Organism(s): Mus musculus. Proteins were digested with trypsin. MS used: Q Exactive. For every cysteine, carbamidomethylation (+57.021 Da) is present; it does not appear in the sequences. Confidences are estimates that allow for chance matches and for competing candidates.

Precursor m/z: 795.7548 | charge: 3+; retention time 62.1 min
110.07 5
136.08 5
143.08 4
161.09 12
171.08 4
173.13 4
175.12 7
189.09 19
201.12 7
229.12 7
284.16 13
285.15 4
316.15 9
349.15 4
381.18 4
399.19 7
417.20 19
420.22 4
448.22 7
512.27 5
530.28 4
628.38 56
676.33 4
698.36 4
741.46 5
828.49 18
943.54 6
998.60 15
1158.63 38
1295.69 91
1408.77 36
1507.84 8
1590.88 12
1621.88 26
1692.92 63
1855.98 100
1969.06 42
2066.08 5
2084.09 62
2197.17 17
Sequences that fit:
#1 TSLDLYANVIHCK[+42.0106]SLPGVVTR 0.99
Mods: acetylation on K13 | Mass error: -4.0 ppm | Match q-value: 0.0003 | Source protein: Isocitrate dehydrogenase [NAD] subunit gamma 1, mitochondrial (Idh3g, P70404) | Position in protein: 137-157 | Organism: Mus musculus | Neutral mass: 2384.243 Da | Order not shown by the fragments: T1-S2, P16-T20
Marked peaks: 110.07 (immonium H) | 136.08 (immonium Y) | 161.09 (a2+) | 171.08 (b2-H2O+) | 173.13 (internal-SL-CO) | 175.12 (y1+) | 189.09 (b2+) | 201.12 (internal-SL) | 229.12 (internal-LD) | 284.16 (b3-H2O+) | 285.15 (internal-ANV) | 316.15 (internal-SLD) | 349.15 (internal-YAN) | 399.19 (b4-H2O+) | 417.20 (b4+) | 448.22 (internal-YANV) | 512.27 (b5-H2O+) | 530.28 (b5+) | 628.38 (y6+) | 741.46 (y7+) | 828.49 (y8+) | 998.60 (y9+) | 1158.63 (y10+) | 1295.69 (y11+) | 1408.77 (y12+) | 1507.84 (y13+) | 1621.88 (y14+) | 1692.92 (y15+) | 1855.98 (y16+) | 1969.06 (y17+) | 2066.08 (y18-H2O+) | 2084.09 (y18+) | 2197.17 (y19+)